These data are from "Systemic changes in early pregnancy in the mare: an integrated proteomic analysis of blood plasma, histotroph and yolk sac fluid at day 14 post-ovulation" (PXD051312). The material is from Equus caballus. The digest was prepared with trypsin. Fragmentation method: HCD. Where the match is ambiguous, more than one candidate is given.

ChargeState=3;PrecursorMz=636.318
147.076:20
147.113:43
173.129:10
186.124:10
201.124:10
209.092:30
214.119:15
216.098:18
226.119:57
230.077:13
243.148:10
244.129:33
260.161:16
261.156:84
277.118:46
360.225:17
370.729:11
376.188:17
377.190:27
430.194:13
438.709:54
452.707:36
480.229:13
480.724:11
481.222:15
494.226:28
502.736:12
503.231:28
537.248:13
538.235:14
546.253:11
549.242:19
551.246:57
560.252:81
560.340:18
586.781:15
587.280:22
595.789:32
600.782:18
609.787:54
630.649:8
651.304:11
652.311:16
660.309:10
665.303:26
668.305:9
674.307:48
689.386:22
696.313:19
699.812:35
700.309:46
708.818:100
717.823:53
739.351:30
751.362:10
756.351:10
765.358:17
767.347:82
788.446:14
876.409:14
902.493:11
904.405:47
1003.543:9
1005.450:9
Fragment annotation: y1 at 147.113, y2 at 261.156, y3 at 360.225, y5 at 560.340, y6 at 689.386, y7 at 788.446, y8 at 902.493, y9 at 1003.543, b2 at 230.077, b4 at 549.242, b5 at 696.313, b6 at 767.347, b7 at 904.405, b7^2 at 452.707, b8 at 1005.450, b8^2 at 503.231, b9^2 at 560.252, b10^2 at 609.787, b11^2 at 674.307, b12^2 at 717.823, y2-H2O at 243.148, y2-NH3 at 244.129, b8-H2O^2 at 494.226, b9-H2O^2 at 551.246, b10-H2O^2 at 600.782, b11-H2O^2 at 665.303, b12-H2O^2 at 708.818, b13-H2O^2 at 765.358, a6 at 739.351, a7 at 876.409, p-NH3^3 at 630.649, internal SL-CO at 173.129, internal NV-CO at 186.124, internal SL at 201.124, internal NV at 214.119, internal TN at 216.098, internal NVES at 430.194
Sequence: DNYRFAHTNVESLVNK 0.99
Mods: none
Elemental formula: C83H127N25O27
Explained intensity: 66%
Cleavages seen: 13 of 15
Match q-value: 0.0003
Residues the ladder does not order: D1-N2, Y3-R4